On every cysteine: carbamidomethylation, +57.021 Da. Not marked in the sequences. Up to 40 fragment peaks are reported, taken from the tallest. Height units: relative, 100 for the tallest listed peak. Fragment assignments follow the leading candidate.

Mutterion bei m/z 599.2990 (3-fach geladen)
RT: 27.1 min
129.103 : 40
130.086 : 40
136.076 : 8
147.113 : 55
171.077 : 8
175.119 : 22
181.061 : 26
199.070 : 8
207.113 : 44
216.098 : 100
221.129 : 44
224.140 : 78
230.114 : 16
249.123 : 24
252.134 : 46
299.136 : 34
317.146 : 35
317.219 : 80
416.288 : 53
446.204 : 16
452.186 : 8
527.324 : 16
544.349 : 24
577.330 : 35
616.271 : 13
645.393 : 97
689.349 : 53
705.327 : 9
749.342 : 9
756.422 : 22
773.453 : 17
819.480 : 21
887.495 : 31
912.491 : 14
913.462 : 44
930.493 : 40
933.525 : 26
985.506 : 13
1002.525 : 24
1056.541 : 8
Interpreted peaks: y1 +K at 147.113; y3 +GI at 317.219; y4 +V at 416.288; y5 +Q at 544.349; y6 +T at 645.393; y7 +Q at 773.453; y8 +N at 887.495; y9 +D at 1002.525; b2 +SQ at 216.098; b3 +T at 317.146; y1-H2O at 129.103; y1-NH3 at 130.086; y5-NH3 at 527.324; y7-NH3 at 756.422; y9-NH3 at 985.506; y10-NH3 at 1056.541; b2-NH3 at 199.070; b3-H2O at 299.136; b4-H2O at 446.204; b7-H2O at 705.327; int. TF-CO at 221.129; int. QT at 230.114; int. TF at 249.123
Sequences that fit:
1. SQTFSTAADNQTQVGIK: 0.99
Modified residues: none | Calculated monoisotopic mass: 1794.8748 Da | Matched intensity: 62% | Bond coverage: 10 of 16 | Order not fixed by the main ion series: S1-Q2, F4-A8, G15-I16

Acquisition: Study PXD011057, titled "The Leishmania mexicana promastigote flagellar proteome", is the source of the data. The sample derives from Leishmania mexicana MHOM/GT/2001/U1103. Recorded for this sample: run type: fraction series; time: promastigote stage; material: deflagellated cell bodies; extract: detergent-soluble (1% octylglucoside supernatant); fraction: gel slice 3. Enzyme used for proteolysis: trypsin. MS instrument: Q Exactive.